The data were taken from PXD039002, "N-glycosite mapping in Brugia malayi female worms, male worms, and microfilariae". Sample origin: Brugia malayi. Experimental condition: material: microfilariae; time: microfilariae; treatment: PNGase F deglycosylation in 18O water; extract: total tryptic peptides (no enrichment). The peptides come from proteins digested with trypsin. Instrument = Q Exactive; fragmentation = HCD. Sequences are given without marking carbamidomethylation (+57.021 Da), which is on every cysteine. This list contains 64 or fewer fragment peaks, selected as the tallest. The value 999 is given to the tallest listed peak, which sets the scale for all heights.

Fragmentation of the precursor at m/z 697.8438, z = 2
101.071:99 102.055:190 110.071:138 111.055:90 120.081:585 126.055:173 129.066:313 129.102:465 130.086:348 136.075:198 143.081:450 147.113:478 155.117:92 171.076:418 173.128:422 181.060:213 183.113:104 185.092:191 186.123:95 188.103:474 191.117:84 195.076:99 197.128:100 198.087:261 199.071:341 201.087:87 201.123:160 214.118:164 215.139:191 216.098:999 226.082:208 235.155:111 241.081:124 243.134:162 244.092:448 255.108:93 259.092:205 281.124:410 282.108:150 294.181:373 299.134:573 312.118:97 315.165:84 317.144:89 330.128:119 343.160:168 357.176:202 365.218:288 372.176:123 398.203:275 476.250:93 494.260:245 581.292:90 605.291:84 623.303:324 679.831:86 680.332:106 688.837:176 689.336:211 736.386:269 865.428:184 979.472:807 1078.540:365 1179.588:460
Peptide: NTTVNEIEEAFK
Chance of being right: 99%
PTMs: none
Chemical formula: C60H95N15O23
Calculated mass: 1393.6725 Da
Precursor error: +0.4 ppm
Matched intensity: 77%
Protein match: V-type proton ATPase subunit F (bma-vha-9, A0A1I9G267)
Protein positions: 45-56
Order not shown by the fragments: N1-T2
Peak identities: 102.055 [E immonium], 120.081 [F immonium], 129.102 [y(1)-H2O], 130.086 [y(1)-NH3], 147.113 [y(1)], 173.128 [internal TV-CO], 183.113 [internal TV-H2O], 186.123 [internal VN-CO], 188.103 [a(2)], 198.087 [b(2)-H2O], 199.071 [b(2)-NH3], 201.087 [internal EA], 201.123 [internal TV], 214.118 [internal VN], 215.139 [internal EI-CO], 216.098 [b(2)], 226.082 [internal NE-H2O], 241.081 [internal EE-H2O], 243.134 [internal EI], 244.092 [internal NE], 259.092 [internal EE], 294.181 [y(2)], 299.134 [b(3)-H2O], 312.118 [internal EEA-H2O], 315.165 [internal TVN], 317.144 [b(3)], 330.128 [internal EEA], 343.160 [internal VNE], 357.176 [internal NEI], 365.218 [y(3)], 372.176 [internal EIE], 398.203 [b(4)-H2O], 476.250 [y(4)-H2O], 494.260 [y(4)], 581.292 [y(10)-H2O^2+], 605.291 [y(5)-H2O], 623.303 [y(5)], 688.837 [parent-H2O^2+], 689.336 [parent-H2O^2+ isotope], 736.386 [y(6)], 865.428 [y(7)], 979.472 [y(8)], 1078.540 [y(9)], 1179.588 [y(10)]